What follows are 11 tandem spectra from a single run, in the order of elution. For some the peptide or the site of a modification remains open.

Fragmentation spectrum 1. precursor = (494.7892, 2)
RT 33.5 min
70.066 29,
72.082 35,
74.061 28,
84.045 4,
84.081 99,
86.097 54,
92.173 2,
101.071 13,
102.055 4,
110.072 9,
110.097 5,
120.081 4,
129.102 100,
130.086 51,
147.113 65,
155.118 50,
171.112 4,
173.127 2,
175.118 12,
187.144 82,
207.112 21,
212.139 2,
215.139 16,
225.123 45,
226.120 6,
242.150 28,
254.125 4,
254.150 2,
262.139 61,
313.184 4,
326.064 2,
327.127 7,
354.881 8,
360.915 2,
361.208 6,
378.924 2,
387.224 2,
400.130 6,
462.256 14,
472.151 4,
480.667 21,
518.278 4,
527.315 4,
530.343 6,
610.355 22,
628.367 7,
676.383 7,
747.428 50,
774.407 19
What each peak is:
147.113	y(1)
262.139	y(2)
361.208	y(3)
462.256	y(4)
676.383	y(6)
747.428	y(7)
242.150	b(2)
313.184	b(3)
527.315	b(5)
628.367	b(6)
129.102	y(1)-H2O
130.086	y(1)-NH3
225.123	b(2)-NH3
610.355	b(6)-H2O
187.144	TL-CO internal
215.139	TL internal
387.224	ATLT internal
72.082	immonium V
74.061	immonium T
84.081	immonium K-NH3
86.097	immonium L/I
Proposed peptides: {"(+26)-SKATLTVDK": 0.75}

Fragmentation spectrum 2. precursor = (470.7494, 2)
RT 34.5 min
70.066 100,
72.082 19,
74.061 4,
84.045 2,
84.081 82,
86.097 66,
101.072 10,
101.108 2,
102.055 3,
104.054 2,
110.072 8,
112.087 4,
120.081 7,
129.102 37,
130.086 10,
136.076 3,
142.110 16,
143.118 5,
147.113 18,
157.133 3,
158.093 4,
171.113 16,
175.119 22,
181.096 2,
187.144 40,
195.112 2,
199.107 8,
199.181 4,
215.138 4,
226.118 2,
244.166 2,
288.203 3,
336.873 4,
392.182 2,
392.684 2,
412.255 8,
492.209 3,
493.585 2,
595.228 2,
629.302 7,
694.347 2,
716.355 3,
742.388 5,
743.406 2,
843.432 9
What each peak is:
147.113	y(1)
412.255	y(4)
629.302	y(6)
742.388	y(7)
843.432	y(8)
199.107	b(2)
129.102	y(1)-H2O
130.086	y(1)-NH3
181.096	b(2)-H2O
171.113	a(2)
187.144	TI-CO internal
195.112	PP internal
215.138	TI internal
70.066	immonium P
74.061	immonium T
84.081	immonium K-NH3
86.097	immonium L/I
101.108	immonium K
Proposed peptides: {"PTIC(cam)GPPAK": 0.99}
Order not shown by the fragments: C4-G5, P6-A8

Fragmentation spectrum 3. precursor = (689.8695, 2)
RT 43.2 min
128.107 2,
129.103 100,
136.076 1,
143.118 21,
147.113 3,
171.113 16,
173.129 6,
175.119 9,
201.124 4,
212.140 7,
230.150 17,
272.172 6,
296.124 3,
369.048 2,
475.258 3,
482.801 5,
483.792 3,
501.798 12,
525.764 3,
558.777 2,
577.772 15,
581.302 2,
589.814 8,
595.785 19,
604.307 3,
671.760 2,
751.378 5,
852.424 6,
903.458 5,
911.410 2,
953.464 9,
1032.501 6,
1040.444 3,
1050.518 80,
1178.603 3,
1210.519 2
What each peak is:
175.119	y(1)
475.258	y(4)
604.307	y(5)
751.378	y(6)
852.424	y(7)
953.464	y(8)
1050.518	y(9)
525.764	y(9)++
1178.603	y(10)
589.814	y(10)++
201.124	b(2)
1032.501	y(9)-H2O
581.302	y(10)-NH3++
173.129	a(2)
Proposed peptides: {"VTKPTTFENVSR": 0.99}
Order not shown by the fragments: V1-T2, N9-S11

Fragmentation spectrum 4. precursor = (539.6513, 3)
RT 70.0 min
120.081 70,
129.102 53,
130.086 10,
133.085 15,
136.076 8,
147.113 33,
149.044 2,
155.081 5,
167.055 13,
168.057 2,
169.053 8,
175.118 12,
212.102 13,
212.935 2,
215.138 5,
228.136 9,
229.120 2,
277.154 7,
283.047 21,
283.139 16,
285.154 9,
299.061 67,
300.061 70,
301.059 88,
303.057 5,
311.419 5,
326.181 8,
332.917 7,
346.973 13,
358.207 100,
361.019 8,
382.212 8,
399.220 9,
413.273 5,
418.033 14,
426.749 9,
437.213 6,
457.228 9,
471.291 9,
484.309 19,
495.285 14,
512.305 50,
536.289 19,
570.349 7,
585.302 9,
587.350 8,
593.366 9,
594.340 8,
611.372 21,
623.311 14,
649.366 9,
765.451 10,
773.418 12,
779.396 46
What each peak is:
147.113	y(1)
358.207	y(3)
471.291	y(4)
426.749	y(8)++
399.220	b(3)
512.305	b(4)
611.372	b(5)
765.451	b(7)
129.102	y(1)-H2O
130.086	y(1)-NH3
495.285	b(4)-NH3
593.366	b(5)-H2O
594.340	b(5)-NH3
484.309	a(4)
212.102	GPG internal
283.139	PGQ internal
285.154	GQV internal
437.213	PGPGQ internal
Proposed peptides: {"(ac)-KIDIVPGPGQVIPNK": 0.45}

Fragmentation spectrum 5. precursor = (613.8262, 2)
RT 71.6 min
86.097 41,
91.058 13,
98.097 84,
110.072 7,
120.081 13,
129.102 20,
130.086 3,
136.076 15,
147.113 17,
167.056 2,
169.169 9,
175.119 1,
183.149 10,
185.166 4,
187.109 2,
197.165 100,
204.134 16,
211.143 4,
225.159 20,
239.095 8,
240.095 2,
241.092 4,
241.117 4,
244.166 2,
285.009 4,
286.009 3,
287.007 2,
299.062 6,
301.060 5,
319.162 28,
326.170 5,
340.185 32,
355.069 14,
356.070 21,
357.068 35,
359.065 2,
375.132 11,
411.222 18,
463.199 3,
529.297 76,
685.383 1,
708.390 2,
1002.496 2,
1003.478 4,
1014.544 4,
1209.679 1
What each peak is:
147.113	y(1)
204.134	y(2)
319.162	y(3)
529.297	y(5)
685.383	y(7)
1002.496	y(10)
225.159	b(2)
340.185	b(3)
411.222	b(4)
129.102	y(1)-H2O
130.086	y(1)-NH3
187.109	y(2)-NH3
98.097	a(1)
197.165	a(2)
183.149	PI-CO internal
211.143	PI internal
326.170	PID internal
375.132	DAMG internal
86.097	immonium L/I
Proposed peptides: {"(+26)-VVDAMGVPIDGK": 0.90}
Order not shown by the fragments: V1-V2, G6-V7, P8-I9

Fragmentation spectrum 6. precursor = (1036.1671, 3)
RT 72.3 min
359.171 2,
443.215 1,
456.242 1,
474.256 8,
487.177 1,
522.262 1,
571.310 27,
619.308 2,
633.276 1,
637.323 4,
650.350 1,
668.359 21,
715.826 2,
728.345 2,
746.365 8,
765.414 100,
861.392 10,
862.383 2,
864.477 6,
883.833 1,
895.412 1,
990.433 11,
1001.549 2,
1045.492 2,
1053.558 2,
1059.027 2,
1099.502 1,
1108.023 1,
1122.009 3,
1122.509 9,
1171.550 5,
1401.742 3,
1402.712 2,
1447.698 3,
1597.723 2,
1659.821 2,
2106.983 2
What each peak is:
474.256	y(4)
571.310	y(5)
668.359	y(6)
765.414	y(7)
864.477	y(8)
1001.549	y(9)
1401.742	y(13)
1659.821	y(15)
1059.027	y(19)++
633.276	b(6)
746.365	b(7)
861.392	b(8)
990.433	b(9)
1447.698	b(13)
1122.009	b(20)++
1171.550	b(21)++
456.242	y(4)-H2O
650.350	y(6)-H2O
487.177	b(5)-H2O
728.345	b(7)-H2O
715.826	b(13)-NH3++
359.171	PFN internal
619.308	PPPPTE internal
Proposed peptides: {"STDSNKIDEPFNVEEAETVHVPPPPTEK": 0.90}
Order not shown by the fragments: S1-K6, P10-V13, A16-V19, P25-K28

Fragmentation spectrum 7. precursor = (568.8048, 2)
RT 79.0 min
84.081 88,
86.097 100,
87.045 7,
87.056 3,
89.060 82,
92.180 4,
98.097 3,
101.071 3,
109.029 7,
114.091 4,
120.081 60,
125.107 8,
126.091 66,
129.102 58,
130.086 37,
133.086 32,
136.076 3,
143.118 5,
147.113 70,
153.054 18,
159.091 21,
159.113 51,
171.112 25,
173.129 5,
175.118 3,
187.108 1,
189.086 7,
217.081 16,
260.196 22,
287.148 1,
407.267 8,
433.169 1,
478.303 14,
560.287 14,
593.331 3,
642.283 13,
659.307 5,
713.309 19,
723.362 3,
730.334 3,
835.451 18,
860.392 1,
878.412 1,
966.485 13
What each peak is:
147.113	y(1)
260.196	y(2)
407.267	y(3)
478.303	y(4)
593.331	y(5)
835.451	y(7)
966.485	y(8)
171.112	b(1)
659.307	b(5)
730.334	b(6)
129.102	y(1)-H2O
130.086	y(1)-NH3
642.283	b(5)-NH3
713.309	b(6)-NH3
860.392	b(7)-NH3
143.118	a(1)
560.287	parent-NH3++
84.081	immonium K-NH3
86.097	immonium L/I
120.081	immonium F
Proposed peptides: {"(ac)-KMELDAFLK": 0.90}
Order not shown by the fragments: E3-L4

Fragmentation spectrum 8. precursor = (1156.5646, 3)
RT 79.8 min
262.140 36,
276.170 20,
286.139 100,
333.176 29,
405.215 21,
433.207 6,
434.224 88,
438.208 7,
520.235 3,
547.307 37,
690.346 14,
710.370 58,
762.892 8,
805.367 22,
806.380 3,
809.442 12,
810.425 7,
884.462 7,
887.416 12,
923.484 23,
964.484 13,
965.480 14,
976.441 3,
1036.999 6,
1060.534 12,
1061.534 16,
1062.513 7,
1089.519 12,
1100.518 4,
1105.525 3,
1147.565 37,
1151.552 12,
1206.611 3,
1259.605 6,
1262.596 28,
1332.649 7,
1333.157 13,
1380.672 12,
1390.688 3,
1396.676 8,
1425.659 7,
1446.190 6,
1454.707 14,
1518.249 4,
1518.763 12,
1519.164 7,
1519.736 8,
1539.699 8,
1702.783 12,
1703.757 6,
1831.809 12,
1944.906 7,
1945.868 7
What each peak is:
1036.999	y(16)++
1446.190	y(24)++
Proposed peptides: {"WFNKYGAEVSVLPNNHHMSRPFC(cam)FIC(cam)KK via the M+1 peak": 0.20, "MDPSFETPNKPPPTVLNSLTWATHMGVSANAR via the M+1 peak": 0.15, "MDPSFETPNKPPPTVLNSLTWATHMGVSAN(deam)AR": 0.10}

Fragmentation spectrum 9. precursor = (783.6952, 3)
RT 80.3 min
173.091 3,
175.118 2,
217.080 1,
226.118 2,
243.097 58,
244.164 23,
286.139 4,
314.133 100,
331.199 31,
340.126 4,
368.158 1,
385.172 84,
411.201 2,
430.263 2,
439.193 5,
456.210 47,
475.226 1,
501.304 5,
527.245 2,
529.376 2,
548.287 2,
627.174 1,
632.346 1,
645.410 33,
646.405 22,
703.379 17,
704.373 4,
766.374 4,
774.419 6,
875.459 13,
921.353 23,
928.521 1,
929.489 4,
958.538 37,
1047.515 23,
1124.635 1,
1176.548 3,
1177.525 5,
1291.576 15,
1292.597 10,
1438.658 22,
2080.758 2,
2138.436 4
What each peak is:
244.164	y(2)
331.199	y(3)
430.263	y(4)
501.304	y(5)
632.346	y(6)
703.379	y(7)
774.419	y(8)
875.459	y(9)
1047.515	y(11)
1176.548	y(12)
1291.576	y(13)
1438.658	y(14)
243.097	b(2)
314.133	b(3)
385.172	b(4)
456.210	b(5)
527.245	b(6)
286.139	a(3)
173.091	TA internal
217.080	DT internal
Proposed peptides: {"(ac)-AEAAAAGGGNVFDEGDTAAMAVSPK": 0.90}
Order not shown by the fragments: A1-E2, G7-V11, G15-D16, P24-K25

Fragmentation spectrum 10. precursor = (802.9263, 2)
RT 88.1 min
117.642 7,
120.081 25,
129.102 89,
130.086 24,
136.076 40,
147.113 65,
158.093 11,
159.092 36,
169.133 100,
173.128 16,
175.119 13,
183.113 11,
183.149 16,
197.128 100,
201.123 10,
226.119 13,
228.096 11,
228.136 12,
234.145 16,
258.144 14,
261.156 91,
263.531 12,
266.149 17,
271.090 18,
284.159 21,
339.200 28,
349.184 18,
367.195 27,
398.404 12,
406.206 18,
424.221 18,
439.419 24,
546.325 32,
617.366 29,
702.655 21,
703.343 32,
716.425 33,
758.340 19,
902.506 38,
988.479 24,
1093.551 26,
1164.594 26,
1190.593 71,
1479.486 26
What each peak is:
147.113	y(1)
261.156	y(2)
546.325	y(5)
617.366	y(6)
716.425	y(7)
902.506	y(8)
197.128	b(2)
284.159	b(3)
703.343	b(7)
988.479	b(9)
129.102	y(1)-H2O
130.086	y(1)-NH3
266.149	b(3)-H2O
367.195	b(4)-H2O
424.221	b(5)-H2O
169.133	a(2)
258.144	VAS internal
120.081	immonium F
159.092	immonium W
Proposed peptides: {"(+26)-IGSTGNFWVASVVNK": 0.90}
Order not shown by the fragments: I1-G2, T4-F7, S11-V13

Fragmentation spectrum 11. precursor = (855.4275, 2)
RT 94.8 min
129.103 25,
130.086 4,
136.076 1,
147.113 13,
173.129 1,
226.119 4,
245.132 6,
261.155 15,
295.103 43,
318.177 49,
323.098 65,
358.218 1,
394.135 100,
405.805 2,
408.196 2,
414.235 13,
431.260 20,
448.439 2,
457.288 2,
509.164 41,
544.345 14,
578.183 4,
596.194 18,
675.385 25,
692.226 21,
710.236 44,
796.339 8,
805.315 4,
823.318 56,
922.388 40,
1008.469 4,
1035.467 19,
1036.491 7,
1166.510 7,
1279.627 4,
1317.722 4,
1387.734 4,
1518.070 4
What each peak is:
147.113	y(1)
261.155	y(2)
318.177	y(3)
431.260	y(4)
544.345	y(5)
675.385	y(6)
922.388	b(8)
1035.467	b(9)
1166.510	b(10)
129.103	y(1)-H2O
130.086	y(1)-NH3
414.235	y(4)-NH3
358.218	IML internal
Proposed peptides: {"(+26)-QHANPNM(ox)SIMLIGNK": 0.50, "(+26)-QH(ox)ANPNMSIMLIGNK": 0.05}

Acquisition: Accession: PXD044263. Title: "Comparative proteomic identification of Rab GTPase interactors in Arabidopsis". The material is from Arabidopsis thaliana. Experimental condition: strain: Col-0; material: roots; treatment: naphthyl acetic acid; dose: 5 µM; time: 3 days after treatment (17 days growth); medium: 0.3x Murashige and Skoog, 1% sucrose, liquid; extract: anti-GFP co-immunoprecipitation of crosslinked microsomes. The digest was prepared with trypsin. These spectra were measured on Q Exactive.